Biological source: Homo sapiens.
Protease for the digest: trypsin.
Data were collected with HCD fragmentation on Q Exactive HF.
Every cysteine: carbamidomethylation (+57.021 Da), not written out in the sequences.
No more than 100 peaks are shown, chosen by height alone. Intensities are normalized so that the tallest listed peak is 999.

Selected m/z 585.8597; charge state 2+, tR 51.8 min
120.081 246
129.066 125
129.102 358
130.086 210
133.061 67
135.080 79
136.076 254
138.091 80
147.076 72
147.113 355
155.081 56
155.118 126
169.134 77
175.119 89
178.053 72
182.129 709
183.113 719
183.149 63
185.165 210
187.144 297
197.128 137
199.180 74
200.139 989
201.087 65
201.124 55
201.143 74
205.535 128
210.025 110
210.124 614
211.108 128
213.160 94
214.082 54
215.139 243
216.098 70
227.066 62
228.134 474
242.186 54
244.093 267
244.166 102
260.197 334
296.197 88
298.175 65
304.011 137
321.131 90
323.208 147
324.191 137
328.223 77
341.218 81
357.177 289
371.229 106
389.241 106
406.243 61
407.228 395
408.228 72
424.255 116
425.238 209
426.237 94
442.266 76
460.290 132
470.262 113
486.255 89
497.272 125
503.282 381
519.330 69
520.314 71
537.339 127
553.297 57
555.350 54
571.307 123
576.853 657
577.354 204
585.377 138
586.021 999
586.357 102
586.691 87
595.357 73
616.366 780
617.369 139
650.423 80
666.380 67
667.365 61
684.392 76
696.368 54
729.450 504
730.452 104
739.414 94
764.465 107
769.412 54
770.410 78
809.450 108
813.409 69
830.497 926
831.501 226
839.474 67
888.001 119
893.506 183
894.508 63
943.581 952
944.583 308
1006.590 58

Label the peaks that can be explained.
147.113 (y1 +K), 260.197 (y2 +L), 389.241 (y3 +E), 503.282 (y4 +N), 616.366 (y5 +L), 729.450 (y6 +L), 830.497 (y7 +T), 943.581 (y8 +I), 228.134 (b2 +QV), 341.218 (b3 +I), 442.266 (b4 +T), 555.350 (b5 +L), 129.102 (y1-H2O), 130.086 (y1-NH3), 242.186 (y2-H2O), 371.229 (y3-H2O), 486.255 (y4-NH3), 210.124 (b2-H2O), 211.108 (b2-NH3), 323.208 (b3-H2O), 324.191 (b3-NH3), 424.255 (b4-H2O), 425.238 (b4-NH3), 537.339 (b5-H2O), 650.423 (b6-H2O), 764.465 (b7-H2O), 893.506 (b8-H2O), 1006.590 (b9-H2O), 200.139 (a2), 576.853 (precursor-H2O++), 185.165 (int(VI-CO)), 187.144 (int(IT-CO)), 197.128 (int(IT-H2O)), 213.160 (int(VI)), 215.139 (int(IT)), 216.098 (int(NE-CO)), 244.093 (int(NE)), 328.223 (int(ITL)), 357.177 (int(LNE)), 470.262 (int(LLNE)), 201.143 (a2 isotope), 577.354 (precursor-H2O++ isotope), 617.369 (y5 isotope), 730.452 (y6 isotope), 831.501 (y7 isotope), 894.508 (b8-H2O isotope), 944.583 (y8 isotope)

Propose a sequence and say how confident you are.
QVITLLNELK (99%)

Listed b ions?
b2, b3, b4 and b5.